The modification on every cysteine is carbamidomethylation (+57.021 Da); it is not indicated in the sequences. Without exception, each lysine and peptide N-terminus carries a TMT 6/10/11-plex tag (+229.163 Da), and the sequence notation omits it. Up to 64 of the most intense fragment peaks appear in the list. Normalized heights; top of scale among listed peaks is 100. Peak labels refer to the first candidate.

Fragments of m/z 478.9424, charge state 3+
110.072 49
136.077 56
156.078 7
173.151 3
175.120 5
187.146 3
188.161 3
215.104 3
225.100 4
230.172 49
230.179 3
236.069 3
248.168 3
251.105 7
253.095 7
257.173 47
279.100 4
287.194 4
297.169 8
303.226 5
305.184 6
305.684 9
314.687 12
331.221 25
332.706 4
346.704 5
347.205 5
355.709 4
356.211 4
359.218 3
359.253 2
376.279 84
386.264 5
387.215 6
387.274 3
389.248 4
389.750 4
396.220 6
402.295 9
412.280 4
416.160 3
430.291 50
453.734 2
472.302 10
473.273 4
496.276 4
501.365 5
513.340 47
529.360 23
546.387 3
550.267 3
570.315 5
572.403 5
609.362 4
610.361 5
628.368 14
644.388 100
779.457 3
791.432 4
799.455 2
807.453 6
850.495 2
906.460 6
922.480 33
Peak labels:
376.28 → y1+
513.34 → y2+
257.17 → y2++
628.37 → y3+
314.69 → y3++
791.43 → y4+
396.22 → y4++
906.46 → y5+
453.73 → y5++
331.22 → b1+
430.29 → b2+
529.36 → b3+
644.39 → b4+
807.45 → b5+
922.48 → b6+
359.25 → y1-NH3+
610.36 → y3-H2O+
305.68 → y3-H2O++
387.22 → y4-H2O++
412.28 → b2-H2O+
303.23 → a1+
402.30 → a2+
501.37 → a3+
779.46 → a5+
215.10 → internal-VD
225.10 → internal-DH-CO
251.11 → internal-DY-CO
253.10 → internal-DH
279.10 → internal-DY
416.16 → internal-YDH
110.07 → immonium H
136.08 → immonium Y
230.17 → cleaved tag
Leading candidate: TVVDYDHK, 99%
Formula: C59[13C]8H105N13[15N]2O19; Bond coverage: 7 of 7; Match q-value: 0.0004; Protein match: D-lactate dehydrogenase (cytochrome) (Dhaf_3228, B8G1J4); Taxon: Desulfitobacterium hafniense; Observed mass: 1433.805 Da

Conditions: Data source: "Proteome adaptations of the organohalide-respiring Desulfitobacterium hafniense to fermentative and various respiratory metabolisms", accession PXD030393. The sample is from Desulfitobacterium hafniense DCB-2. The sample: strain: DCB-2; material: cells; extract: OFF-Gel peptide fraction; fraction: 04. Protein cleavage by trypsin. Setup: Orbitrap Fusion Lumos, HCD.